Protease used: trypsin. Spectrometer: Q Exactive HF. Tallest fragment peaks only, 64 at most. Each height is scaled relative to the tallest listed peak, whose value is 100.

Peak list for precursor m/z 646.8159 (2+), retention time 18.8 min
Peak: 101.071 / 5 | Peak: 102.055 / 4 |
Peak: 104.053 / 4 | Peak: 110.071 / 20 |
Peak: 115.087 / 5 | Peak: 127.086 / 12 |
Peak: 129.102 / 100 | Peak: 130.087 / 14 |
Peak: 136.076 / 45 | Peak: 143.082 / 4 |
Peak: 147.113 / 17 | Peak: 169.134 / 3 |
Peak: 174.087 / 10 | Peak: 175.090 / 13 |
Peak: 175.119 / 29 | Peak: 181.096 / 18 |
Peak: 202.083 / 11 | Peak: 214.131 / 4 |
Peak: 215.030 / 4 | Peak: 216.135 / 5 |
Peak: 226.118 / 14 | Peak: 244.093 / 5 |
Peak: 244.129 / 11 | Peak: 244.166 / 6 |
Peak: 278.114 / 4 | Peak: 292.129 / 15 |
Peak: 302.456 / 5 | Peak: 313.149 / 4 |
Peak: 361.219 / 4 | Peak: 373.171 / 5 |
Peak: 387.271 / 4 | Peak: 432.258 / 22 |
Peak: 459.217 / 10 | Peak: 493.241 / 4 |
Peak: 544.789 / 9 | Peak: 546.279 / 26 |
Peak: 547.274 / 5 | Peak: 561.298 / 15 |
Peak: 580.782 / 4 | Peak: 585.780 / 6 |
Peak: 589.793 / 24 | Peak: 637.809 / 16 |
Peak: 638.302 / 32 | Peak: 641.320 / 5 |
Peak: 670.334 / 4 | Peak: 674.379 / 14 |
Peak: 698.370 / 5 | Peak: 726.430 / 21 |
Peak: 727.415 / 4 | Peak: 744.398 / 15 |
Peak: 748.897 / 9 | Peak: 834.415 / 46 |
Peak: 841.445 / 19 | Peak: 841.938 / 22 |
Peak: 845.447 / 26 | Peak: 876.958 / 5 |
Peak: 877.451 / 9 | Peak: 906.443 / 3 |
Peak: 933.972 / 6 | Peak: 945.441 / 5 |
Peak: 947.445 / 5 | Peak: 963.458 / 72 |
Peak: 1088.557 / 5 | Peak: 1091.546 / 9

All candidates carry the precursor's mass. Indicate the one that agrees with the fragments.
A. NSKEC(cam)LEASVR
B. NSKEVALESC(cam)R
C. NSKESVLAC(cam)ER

A - NSKEC(cam)LEASVR. Matches among the b and y ions: 12 for A, 8 for B and 8 for C.

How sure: confident, 99%
Annotated peaks: Imm-E (102.055) | a_2 (174.087) | y_1 (175.119) | b_2 (202.083) | b_3-17 (313.149) | y_3 (361.219) | y_4 (432.258) | b_4 (459.217) | y_9^2 (546.279) | y_5 (561.298) | y_10-18^2 (580.782) | y_10^2 (589.793) | precursor-18^2 (637.809) | precursor-17^2 (638.302) | y_6 (674.379) | y_7 (834.415) | y_8-18 (945.441) | y_8 (963.458) | y_9 (1091.546)